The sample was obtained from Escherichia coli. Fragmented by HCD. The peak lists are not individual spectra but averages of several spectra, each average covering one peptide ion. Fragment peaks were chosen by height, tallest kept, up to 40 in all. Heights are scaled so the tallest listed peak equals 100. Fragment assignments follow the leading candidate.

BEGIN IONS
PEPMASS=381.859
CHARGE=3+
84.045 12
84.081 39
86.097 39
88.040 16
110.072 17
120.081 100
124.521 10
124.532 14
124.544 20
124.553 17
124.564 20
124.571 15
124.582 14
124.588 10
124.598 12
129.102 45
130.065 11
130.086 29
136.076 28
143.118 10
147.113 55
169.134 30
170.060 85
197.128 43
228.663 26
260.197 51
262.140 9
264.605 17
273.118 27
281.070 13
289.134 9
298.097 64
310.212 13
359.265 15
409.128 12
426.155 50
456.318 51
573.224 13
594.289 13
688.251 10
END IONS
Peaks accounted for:
m/z 147.113: y1
m/z 260.197: y2
m/z 359.265: y3
m/z 456.318: y4
m/z 228.663: y4(2+)
m/z 298.097: b2
m/z 426.155: b3
m/z 573.224: b4
m/z 688.251: b5
m/z 129.102: y1-H2O
m/z 130.086: y1-NH3
m/z 409.128: b3-NH3
m/z 169.134: internal PV-CO
m/z 197.128: internal PV
m/z 310.212: internal PVL
m/z 84.045: imm. Q-NH3
m/z 84.081: imm. K-NH3
m/z 86.097: imm. L/I
m/z 88.040: imm. D
m/z 110.072: imm. H
m/z 120.081: imm. F
Sequence: C[+57.0215]HQFDPVLK 99%
Formula: C51H78N14O14S | Organism: Escherichia coli | Residues whose order the peaks leave open: C1-H2